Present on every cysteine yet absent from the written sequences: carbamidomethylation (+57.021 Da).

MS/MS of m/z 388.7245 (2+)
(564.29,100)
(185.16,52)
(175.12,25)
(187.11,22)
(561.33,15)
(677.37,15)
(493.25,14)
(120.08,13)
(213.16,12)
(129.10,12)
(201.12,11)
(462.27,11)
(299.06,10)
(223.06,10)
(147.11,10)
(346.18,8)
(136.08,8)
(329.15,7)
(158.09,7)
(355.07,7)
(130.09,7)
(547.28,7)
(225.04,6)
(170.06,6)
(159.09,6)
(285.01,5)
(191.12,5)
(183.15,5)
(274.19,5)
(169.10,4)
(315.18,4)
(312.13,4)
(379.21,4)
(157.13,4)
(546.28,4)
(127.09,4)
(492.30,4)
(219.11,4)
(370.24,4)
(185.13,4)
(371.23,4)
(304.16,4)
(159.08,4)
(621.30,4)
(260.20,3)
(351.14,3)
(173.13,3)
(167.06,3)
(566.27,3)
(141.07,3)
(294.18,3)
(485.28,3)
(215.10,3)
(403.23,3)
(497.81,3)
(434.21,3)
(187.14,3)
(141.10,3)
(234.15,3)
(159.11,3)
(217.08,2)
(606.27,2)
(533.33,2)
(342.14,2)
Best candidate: VIAFNGR, 99%
Formula: C35H57N11O9
Calculated monoisotopic mass: 775.4341 Da
Explained intensity: 50%
Backbone bonds with an ion: 5 of 6
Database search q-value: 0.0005
Neutral mass: 775.434 Da
Annotation:
564.29: y5
185.16: a2
175.12: y1
677.37: y6
493.25: y4
120.08: imm F
213.16: b2
346.18: y3
329.15: y3-NH3
158.09: y1-NH3
191.12: int. AF-CO
157.13: int. IA-CO
219.11: int. AF
185.13: int. IA

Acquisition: The enzyme used for digestion was trypsin. Note that the data were acquired on Q Exactive with HCD fragmentation.